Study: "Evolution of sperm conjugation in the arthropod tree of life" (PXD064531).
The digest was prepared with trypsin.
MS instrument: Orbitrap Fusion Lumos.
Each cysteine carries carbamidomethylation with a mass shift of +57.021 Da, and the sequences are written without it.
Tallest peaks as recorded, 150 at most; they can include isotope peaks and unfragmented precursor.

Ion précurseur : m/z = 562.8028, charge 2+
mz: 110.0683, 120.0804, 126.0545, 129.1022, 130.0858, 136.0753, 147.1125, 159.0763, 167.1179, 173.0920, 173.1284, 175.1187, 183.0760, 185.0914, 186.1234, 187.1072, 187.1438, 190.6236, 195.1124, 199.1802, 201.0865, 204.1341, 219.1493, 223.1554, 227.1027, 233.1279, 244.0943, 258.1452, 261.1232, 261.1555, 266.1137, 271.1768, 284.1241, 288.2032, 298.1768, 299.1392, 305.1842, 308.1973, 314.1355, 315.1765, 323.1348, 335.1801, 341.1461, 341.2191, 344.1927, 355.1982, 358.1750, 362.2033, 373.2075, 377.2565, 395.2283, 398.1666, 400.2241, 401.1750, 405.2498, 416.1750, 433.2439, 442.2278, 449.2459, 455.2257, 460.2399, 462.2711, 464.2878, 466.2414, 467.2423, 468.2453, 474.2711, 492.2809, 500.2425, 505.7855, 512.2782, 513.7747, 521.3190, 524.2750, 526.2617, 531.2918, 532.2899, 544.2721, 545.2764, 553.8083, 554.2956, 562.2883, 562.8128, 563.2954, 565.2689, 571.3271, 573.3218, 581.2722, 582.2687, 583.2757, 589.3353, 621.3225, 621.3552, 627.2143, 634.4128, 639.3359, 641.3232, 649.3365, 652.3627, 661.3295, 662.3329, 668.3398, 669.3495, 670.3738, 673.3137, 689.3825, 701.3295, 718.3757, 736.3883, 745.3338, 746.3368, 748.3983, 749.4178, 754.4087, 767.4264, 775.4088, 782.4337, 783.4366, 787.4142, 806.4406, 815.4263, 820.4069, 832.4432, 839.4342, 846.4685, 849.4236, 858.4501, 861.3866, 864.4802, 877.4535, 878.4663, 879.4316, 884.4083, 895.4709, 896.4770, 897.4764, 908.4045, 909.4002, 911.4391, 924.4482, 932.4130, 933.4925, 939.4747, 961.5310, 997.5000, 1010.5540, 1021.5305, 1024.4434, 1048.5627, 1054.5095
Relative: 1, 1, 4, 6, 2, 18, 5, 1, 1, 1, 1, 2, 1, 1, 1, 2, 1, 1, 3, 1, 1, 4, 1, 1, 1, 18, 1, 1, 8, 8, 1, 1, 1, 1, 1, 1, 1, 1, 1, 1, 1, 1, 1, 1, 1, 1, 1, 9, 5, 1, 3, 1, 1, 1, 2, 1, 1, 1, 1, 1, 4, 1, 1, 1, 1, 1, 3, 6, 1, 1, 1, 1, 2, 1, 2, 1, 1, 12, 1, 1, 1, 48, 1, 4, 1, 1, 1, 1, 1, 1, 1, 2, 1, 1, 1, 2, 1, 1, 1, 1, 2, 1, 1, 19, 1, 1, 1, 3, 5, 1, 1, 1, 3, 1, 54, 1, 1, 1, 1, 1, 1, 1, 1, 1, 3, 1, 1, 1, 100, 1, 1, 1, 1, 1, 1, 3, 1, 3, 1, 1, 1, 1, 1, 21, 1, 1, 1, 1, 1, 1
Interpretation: YPPPPISPEK, probability 99%
PTMs: none
Matched intensity: 62%
Bond coverage: 8 of 9
Protein: Uncharacterized protein (g.17160, A0A1B6FQJ2)
Measured neutral mass: 1123.591 Da
Stretches of unproven order: P8-E9
Peak labels:
y1: 147.1125
y3: 373.2075
y4: 460.2399
y5: 573.3218
y6: 670.3738
y7: 767.4264
y8: 864.4802
y9: 961.5310
b2: 261.1232
b3: 358.1750
b4: 455.2257
y1-H2O: 129.1022
y1-NH3: 130.0858
y2-H2O: 258.1452
y3-H2O: 355.1982
y4-H2O: 442.2278
y6-H2O: 652.3627
y7-H2O: 749.4178
y8-H2O: 846.4685
a2: 233.1279
precursor-NH3++: 554.2956
internal-PP-CO: 167.1179
internal-SP: 185.0914
internal-PP: 195.1124
internal-PE: 227.1027
internal-PIS: 298.1768
internal-PPI: 308.1973
internal-SPE: 314.1355
internal-PPIS: 395.2283
internal-PPPI: 405.2498
internal-PPPIS: 492.2809
internal-PPPPIS: 589.3353
internal-PPISPE: 621.3225
Imm-Y: 136.0753